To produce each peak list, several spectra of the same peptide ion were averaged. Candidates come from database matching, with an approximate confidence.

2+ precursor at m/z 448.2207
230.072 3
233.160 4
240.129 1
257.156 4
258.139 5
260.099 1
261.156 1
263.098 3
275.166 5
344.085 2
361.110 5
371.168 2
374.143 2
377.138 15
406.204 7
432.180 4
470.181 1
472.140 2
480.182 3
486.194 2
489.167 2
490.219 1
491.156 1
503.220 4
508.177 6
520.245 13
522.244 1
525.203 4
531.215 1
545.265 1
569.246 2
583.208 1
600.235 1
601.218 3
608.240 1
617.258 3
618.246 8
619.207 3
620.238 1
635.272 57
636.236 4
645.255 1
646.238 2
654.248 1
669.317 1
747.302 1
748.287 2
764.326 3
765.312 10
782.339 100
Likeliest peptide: IFDNMQK [99%]
Chemical formula: C39H62N10O12S | Residues whose order the peaks leave open: Q6-K7
Explained peaks: 782.339 = y6+ | 635.272 = y5+ | 377.138 = internal-FDN | 520.245 = y4+ | 765.312 = y6-NH3+ | 618.246 = y5-NH3+ | 406.204 = y3+ | 508.177 = internal-FDNM | 361.110 = internal-DNM | 275.166 = y2+ | 258.139 = y2-NH3+ | 503.220 = y4-NH3+ | 233.160 = a2+ | 257.156 = y2-H2O+ | 764.326 = y6-H2O+ | 263.098 = internal-FD | 617.258 = y5-H2O+ | 230.072 = internal-DN | 489.167 = internal-DNMQ | 374.143 = internal-NMQ | 260.099 = internal-MQ | 490.219 = b4+ | 261.156 = b2+

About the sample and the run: The sample was obtained from Zea mays. Fragmentation was done with CID.